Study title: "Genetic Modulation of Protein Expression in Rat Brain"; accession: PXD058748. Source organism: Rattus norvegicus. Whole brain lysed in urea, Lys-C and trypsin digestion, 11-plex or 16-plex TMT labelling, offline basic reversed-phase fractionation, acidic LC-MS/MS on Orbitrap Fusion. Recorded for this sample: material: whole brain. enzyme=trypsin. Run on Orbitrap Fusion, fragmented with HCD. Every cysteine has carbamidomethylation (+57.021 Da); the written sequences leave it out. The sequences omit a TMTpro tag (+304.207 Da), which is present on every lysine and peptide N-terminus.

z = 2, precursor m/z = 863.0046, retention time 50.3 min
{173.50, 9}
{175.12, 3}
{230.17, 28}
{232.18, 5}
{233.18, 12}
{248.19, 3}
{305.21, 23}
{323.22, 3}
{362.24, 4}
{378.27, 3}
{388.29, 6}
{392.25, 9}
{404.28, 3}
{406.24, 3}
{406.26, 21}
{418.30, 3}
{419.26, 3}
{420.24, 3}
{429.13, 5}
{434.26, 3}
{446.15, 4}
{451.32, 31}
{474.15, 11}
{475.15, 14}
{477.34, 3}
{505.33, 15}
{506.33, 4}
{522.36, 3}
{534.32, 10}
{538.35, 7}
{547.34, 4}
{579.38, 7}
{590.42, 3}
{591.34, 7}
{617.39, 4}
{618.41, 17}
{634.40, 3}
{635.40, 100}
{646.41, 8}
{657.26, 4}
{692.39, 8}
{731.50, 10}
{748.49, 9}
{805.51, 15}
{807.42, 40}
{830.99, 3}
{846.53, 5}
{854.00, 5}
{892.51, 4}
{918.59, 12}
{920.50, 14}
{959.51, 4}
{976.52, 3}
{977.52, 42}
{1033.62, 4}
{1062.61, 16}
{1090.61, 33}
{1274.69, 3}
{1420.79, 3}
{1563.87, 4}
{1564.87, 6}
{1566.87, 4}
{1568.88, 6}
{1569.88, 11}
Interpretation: TQGTDLGLPSK (almost certain)
Precursor error: -1.1 ppm
Explained intensity: 62%
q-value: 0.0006
Organism: Rattus norvegicus
Measured neutral mass: 1723.995 Da
Order not shown by the fragments: none
Fragment annotation:
305.21  cleaved tag
378.27  a1
406.26  b1
451.32  y1
506.33  a2
534.32  b2
538.35  y2
591.34  b3
617.39  y3-H2O
635.40  y3
692.39  b4
748.49  y4
805.51  y5
807.42  b5
854.00  precursor-H2O++
892.51  a6
918.59  y6
920.50  b6
959.51  b7-H2O
977.52  b7
1033.62  y7
1062.61  a8
1090.61  b8
1274.69  b10